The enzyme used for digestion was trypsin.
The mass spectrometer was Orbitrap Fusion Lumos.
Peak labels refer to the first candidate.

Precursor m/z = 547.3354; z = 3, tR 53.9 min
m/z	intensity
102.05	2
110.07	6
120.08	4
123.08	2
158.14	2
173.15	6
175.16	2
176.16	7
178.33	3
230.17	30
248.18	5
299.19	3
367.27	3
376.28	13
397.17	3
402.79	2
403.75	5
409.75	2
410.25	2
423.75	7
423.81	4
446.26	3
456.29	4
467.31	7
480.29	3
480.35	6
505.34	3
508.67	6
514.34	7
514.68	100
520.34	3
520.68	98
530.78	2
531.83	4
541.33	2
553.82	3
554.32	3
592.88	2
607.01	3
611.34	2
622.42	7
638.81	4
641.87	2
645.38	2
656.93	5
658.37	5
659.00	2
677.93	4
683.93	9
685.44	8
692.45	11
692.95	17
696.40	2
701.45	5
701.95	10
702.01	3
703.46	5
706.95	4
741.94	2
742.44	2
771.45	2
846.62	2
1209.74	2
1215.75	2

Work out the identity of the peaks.
376.28 = y1 +K[TMT6plex]; 367.27 = y2++ +K[TMT6plex]; 846.62 = y3 +L; 423.81 = y3++; 480.35 = y4++ +L; 622.42 = y6++ +FH; 397.17 = b1 +[TMT6plex]-S[Phospho]; 446.26 = b2-H3PO4; 696.40 = b4-H3PO4; 514.68 = p-H3PO4+++; 541.33 = p-H2O+++; 110.07 = imm(H); 120.08 = imm(F); 230.17 = tag ion

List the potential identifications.
[TMT6plex]-S[Phospho]FHLLK[TMT6plex]K[TMT6plex]
ID confidence: 99%